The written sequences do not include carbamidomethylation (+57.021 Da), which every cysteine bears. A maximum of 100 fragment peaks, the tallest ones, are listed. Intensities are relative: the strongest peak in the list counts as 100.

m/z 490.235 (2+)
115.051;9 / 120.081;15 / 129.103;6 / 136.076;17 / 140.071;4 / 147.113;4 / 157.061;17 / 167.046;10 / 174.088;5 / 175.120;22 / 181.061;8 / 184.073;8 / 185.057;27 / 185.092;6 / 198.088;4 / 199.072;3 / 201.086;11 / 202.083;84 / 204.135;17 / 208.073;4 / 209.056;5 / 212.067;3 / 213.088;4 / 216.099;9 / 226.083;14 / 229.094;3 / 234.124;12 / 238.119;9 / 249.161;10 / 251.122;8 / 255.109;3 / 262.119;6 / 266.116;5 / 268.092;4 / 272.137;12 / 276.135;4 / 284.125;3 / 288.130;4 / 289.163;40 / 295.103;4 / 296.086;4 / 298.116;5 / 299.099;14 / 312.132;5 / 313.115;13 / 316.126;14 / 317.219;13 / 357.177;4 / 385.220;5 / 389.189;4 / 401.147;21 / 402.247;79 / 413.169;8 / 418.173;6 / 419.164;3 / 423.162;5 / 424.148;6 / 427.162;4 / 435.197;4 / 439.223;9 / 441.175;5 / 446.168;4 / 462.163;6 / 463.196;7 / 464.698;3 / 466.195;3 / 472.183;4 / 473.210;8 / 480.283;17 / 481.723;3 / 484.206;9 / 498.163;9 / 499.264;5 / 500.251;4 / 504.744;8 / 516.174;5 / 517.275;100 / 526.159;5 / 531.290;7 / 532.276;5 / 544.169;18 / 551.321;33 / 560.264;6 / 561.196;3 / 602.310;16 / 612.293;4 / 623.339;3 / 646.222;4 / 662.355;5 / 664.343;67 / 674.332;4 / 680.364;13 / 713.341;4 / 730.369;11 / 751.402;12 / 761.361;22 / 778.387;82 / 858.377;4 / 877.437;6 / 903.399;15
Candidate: SNNFDLNR
Posterior probability: 99%
Modified residues: none
Chemical formula: C40H62N14O15
Matched intensity: 54%
Bonds covered: 6 of 7
Protein: Carboxypeptidase D (CPD, O75976)
Observed mass: 978.455 Da
What each peak is: 517.275 y4 | 202.083 b2 | 778.387 y6 | 402.247 y3 | 664.343 y5 | 289.163 y2 | 185.057 b2-NH3 | 175.120 y1 | 761.361 y6-NH3 | 120.081 imm F | 299.099 b3-NH3 | 316.126 b3 | 234.124 int(NF-CO) | 272.137 y2-NH3 | 184.073 b2-H2O | 463.196 b4 | 262.119 int(NF) | 298.116 b3-H2O | 174.088 a2 | 385.220 y3-NH3 | 499.264 y4-H2O | 435.197 a4 | 446.168 b4-NH3 | 500.251 y4-NH3 | 288.130 a3 | 229.094 int(NN) | 481.723 precursor-NH3++ | 561.196 b5-NH3

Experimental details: This one is from Homo sapiens. Fragmented by HCD.